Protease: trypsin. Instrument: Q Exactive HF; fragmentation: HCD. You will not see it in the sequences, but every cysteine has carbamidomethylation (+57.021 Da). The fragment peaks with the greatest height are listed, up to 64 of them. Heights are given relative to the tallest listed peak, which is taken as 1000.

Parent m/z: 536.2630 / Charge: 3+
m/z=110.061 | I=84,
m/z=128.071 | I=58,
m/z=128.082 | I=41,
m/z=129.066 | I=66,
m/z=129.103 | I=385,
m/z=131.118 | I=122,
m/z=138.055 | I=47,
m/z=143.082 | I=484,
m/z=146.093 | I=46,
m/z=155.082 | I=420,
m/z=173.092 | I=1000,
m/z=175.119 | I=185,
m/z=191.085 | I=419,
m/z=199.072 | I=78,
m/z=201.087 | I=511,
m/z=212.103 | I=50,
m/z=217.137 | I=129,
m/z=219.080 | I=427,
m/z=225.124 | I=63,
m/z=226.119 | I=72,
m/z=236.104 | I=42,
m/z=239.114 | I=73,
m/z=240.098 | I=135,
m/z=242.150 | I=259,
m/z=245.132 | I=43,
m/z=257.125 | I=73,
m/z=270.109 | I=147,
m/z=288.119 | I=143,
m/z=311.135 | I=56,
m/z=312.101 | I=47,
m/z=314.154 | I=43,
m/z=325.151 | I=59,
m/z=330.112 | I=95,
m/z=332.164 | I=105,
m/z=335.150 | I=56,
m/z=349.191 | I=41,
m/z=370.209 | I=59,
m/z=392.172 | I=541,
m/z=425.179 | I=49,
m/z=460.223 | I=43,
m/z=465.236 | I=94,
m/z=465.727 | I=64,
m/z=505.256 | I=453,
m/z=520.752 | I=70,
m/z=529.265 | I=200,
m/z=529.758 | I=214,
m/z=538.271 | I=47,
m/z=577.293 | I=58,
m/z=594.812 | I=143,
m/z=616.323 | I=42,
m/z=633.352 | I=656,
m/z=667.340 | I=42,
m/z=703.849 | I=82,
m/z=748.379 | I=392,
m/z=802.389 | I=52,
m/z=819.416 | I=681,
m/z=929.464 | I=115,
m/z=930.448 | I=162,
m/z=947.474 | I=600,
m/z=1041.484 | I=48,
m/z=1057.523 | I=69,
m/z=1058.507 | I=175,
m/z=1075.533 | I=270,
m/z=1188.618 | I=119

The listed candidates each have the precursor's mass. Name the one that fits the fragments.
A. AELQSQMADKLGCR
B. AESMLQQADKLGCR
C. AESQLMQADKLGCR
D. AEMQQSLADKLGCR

Which one? B, AESMLQQADKLGCR.

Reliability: 99%
Identified fragments: a2 173.092, y1 175.119, SM-CO internal 191.085, b2 201.087, ML-CO internal 217.137, SM internal 219.080, LQ internal 242.150, ML internal 245.132, QQ internal 257.125, b3-H2O 270.109, b3 288.119, SML-H2O internal 314.154, SML internal 332.164, y2 335.150, LQQ internal 370.209, y3 392.172, SMLQ internal 460.223, y8-H2O 2+ 465.236, y8-NH3 2+ 465.727, y4 505.256, y9-H2O 2+ 529.265, y9-NH3 2+ 529.758, y9 2+ 538.271, y10 2+ 594.812, y5-NH3 616.323, y5 633.352, y12 2+ 703.849, y6 748.379, y7-NH3 802.389, y7 819.416, y8-H2O 929.464, y8-NH3 930.448, y8 947.474, y9-H2O 1057.523, y9-NH3 1058.507, y9 1075.533, y10 1188.618